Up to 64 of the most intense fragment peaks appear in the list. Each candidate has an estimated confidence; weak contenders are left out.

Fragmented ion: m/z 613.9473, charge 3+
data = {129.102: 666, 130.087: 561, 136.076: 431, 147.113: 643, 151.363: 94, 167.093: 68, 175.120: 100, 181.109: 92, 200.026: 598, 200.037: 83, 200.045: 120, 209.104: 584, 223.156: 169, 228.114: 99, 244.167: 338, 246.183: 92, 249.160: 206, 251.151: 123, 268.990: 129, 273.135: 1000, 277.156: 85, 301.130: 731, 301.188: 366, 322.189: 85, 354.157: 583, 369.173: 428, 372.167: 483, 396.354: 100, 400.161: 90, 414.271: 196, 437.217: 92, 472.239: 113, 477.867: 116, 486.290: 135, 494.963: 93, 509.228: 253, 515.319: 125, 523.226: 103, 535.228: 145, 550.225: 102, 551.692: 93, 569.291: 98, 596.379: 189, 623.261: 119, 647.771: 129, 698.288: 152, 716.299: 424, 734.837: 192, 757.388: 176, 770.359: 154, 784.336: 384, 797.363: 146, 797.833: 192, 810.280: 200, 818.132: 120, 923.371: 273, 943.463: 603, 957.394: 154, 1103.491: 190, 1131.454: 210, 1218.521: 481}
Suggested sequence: HYAHIDC[Carbamidomethyl]PGH[Carbamidomethyl]ADYVK, favoured, 70%
Precursor neutral mass: 1838.820 Da
Fragment matches: {"y(1)-H2O": 129.102, "y(1)-NH3": 130.087, "imm(Y)": 136.076, "y(1)": 147.113, "internal AH-CO": 181.109, "internal AH": 209.104, "internal HI-CO": 223.156, "y(2)": 246.183, "internal HI": 251.151, "a(2)": 273.135, "b(2)": 301.130, "internal AHI": 322.189, "b(3)-H2O": 354.157, "b(6)++": 369.173, "b(3)": 372.167, "internal AHID": 437.217, "y(8)++": 472.239, "b(4)": 509.228, "internal PGH[Carbamidomethyl]AD": 535.228, "b(10)++": 623.261, "internal PGH[Carbamidomethyl]ADY": 698.288, "b(12)++": 716.299, "y(12)++": 734.837, "y(13)++": 770.359, "b(13)++": 797.833, "y(8)": 943.463, "y(9)": 1103.491, "y(10)": 1218.521}

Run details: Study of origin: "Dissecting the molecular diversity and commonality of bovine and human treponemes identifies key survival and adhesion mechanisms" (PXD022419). Experimental condition: organism: Treponema phagedenis; material: cell pellet. Proteins were subjected to digestion with trypsin. The experiment used Q Exactive as its mass spectrometer.